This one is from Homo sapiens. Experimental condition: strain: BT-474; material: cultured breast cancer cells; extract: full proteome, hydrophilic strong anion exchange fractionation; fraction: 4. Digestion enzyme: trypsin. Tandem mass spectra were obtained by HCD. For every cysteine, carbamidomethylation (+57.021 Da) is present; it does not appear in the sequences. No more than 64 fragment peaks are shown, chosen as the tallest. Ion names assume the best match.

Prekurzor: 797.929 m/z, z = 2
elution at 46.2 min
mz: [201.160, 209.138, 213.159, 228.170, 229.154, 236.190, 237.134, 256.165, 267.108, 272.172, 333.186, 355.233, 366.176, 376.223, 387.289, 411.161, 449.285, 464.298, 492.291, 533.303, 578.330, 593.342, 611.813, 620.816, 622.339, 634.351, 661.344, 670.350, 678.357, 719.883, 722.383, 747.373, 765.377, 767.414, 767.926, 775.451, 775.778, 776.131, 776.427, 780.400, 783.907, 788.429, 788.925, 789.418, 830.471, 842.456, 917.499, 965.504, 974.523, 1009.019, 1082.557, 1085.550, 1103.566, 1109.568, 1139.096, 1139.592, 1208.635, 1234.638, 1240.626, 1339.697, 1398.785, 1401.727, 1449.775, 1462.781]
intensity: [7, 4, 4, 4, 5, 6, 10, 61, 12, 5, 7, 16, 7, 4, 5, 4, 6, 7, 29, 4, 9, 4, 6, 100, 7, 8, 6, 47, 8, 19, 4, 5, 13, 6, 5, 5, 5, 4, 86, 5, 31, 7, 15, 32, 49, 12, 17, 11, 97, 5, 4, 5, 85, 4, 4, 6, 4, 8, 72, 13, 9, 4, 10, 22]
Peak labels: y3 333.186; y5 533.303; y6 634.351; y8 830.471; y9 917.499; y10 974.523; y11 1103.566; y12 1240.626; y12²⁺ 620.816; y13 1339.697; y13²⁺ 670.350; y14²⁺ 719.883; b2 256.165; b3 355.233; b4 492.291; b6 678.357; y11-H2O 1085.550; y12-H2O²⁺ 611.813; y13-H2O²⁺ 661.344; b7-H2O 747.373; a2 228.170; a4 464.298; prec-H2O²⁺ 788.925; prec-NH3²⁺ 789.418; int(VH-CO) 209.138; int(VH) 237.134; int(HE) 267.108; int(VHE) 366.176; int(HEGS) 411.161
First choice: (carb)-LVVHEGSPVTSISAR
Reliability: confident
Mods: carbamylation on the N-terminus; Formula: C68H115N21O23; Theoretical neutral mass: 1593.8475 Da; Matched intensity: 69%; Cleavages seen: 10 of 14; Taxon: Homo sapiens; Residues the ladder does not order: P8-V9, S11-I12, S13-R15